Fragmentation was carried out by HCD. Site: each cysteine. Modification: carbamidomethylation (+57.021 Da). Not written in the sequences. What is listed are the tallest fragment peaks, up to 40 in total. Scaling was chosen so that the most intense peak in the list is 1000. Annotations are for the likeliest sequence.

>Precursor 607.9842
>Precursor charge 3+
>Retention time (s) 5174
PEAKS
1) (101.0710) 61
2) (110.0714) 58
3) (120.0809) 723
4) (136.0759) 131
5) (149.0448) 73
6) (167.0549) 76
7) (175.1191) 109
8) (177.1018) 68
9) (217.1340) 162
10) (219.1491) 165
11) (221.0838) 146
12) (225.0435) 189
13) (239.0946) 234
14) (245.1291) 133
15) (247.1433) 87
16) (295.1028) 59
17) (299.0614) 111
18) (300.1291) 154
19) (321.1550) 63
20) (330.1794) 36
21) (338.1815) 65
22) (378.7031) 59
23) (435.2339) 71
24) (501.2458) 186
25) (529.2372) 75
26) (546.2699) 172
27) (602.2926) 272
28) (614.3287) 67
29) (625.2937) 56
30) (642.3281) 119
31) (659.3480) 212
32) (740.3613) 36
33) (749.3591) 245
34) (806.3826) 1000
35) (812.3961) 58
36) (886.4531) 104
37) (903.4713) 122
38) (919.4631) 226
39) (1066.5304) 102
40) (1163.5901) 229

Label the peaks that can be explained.
175.1191 y1+, 338.1815 y2+, 501.2458 y3+, 602.2926 y4+, 749.3591 y5+, 806.3826 y6+, 919.4631 y7+, 1066.5304 y8+, 1163.5901 y9+, 247.1433 b2+, 546.2699 b5+, 659.3480 b6+, 903.4713 b8+, 321.1550 y2-NH3+, 529.2372 b5-NH3+, 642.3281 b6-NH3+, 886.4531 b8-NH3+, 219.1491 a2+, 217.1340 internal PF-CO, 245.1291 internal PF, 300.1291 internal GNQ, 101.0710 imm(Q), 120.0809 imm(F), 136.0759 imm(Y)

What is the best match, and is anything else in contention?
FVGNQLPFIGFTYYR
Confidence: 0.99